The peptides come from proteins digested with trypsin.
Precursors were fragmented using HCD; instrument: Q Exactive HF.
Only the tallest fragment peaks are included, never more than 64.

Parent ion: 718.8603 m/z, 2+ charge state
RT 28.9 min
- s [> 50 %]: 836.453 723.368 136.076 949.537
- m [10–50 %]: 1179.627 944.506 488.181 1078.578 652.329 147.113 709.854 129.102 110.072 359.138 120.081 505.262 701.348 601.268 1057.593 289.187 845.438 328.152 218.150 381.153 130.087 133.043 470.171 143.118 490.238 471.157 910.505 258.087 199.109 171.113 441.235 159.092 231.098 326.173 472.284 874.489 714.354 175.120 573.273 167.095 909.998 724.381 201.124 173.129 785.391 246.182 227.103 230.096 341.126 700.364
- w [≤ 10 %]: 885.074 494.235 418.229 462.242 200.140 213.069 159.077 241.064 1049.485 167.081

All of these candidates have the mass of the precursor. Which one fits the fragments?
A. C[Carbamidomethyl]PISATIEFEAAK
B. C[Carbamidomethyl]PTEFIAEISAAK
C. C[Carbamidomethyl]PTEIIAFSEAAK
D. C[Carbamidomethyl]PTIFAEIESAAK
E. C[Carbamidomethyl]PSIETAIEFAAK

Answer: C (C[Carbamidomethyl]PTEIIAFSEAAK).

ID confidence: 0.99
Matched peaks: 147.113 is y1+ | 218.150 is y2+ | 289.187 is y3+ | 418.229 is y4+ | 505.262 is y5+ | 652.329 is y6+ | 723.368 is y7+ | 836.453 is y8+ | 949.537 is y9+ | 1078.578 is y10+ | 1179.627 is y11+ | 359.138 is b3+ | 488.181 is b4+ | 601.268 is b5+ | 714.354 is b6+ | 785.391 is b7+ | 129.102 is y1-H2O+ | 130.087 is y1-NH3+ | 200.140 is y2-H2O+ | 201.124 is y2-NH3+ | 341.126 is b3-H2O+ | 470.171 is b4-H2O+ | 133.043 is a1+ | 230.096 is a2+ | 573.273 is a5+ | 709.854 is p-H2O++ | 171.113 is int PT-CO | 199.109 is int PT | 231.098 is int TE | 328.152 is int PTE | 441.235 is int PTEI | 120.081 is Imm-F